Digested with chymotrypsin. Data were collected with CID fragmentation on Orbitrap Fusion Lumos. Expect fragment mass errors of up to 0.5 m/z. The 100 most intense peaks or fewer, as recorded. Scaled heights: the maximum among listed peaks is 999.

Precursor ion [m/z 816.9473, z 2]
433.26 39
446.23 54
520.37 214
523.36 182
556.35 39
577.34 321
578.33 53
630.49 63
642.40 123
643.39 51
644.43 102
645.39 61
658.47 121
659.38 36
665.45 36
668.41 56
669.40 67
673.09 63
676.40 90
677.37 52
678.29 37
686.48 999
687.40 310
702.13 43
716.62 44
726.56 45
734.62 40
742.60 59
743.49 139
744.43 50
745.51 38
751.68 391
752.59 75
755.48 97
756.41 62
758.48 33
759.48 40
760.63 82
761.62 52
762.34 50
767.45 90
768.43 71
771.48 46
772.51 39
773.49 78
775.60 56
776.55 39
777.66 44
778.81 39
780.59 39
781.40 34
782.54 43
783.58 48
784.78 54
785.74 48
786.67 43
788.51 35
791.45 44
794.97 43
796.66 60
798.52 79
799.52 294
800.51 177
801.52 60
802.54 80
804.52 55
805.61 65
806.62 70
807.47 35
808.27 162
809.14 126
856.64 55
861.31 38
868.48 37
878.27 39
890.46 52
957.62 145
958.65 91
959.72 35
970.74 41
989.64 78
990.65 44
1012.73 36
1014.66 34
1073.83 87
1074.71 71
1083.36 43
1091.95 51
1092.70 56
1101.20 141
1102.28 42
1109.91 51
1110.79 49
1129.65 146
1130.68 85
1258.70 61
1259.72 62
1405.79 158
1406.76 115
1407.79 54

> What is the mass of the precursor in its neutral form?
The m/z less the proton mass (1.00728), all multiplied by 2, is 1631.880 Da.

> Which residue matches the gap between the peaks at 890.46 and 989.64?
The peaks are 99.18 apart, matching valine (V) with residue mass 99.07.

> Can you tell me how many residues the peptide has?
14 residues in total.

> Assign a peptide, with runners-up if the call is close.
1) VKFEGDTLVNRIEL, 99%

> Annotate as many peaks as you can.
y5+ 644.43, b6-H2O+ 658.47, b6+ 676.40, b6+ iso1 677.37, y6+ 743.49, y6+ iso1 744.43, b13++ 751.68, b7-H2O+ 759.48, y13++ 767.45, p-H2O++ 808.27, y7+ 856.64, b8+ 890.46, y8+ 957.62, y8+ iso1 958.65, b9+ 989.64, b9+ iso1 990.65, y10+ 1129.65, y10+ iso1 1130.68, y11+ 1258.70, b11+ 1259.72, y12+ 1405.79, y12+ iso1 1406.76

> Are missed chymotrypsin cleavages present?
2; cleavage was missed after F3 and L8.

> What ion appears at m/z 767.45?
The peak at m/z 767.45 belongs to y13++, i.e. the last 13 residues (KFEGDTLVNRIEL), charge 2+.

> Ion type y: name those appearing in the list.
y5, y6, y7, y8, y10, y11, y12 and y13.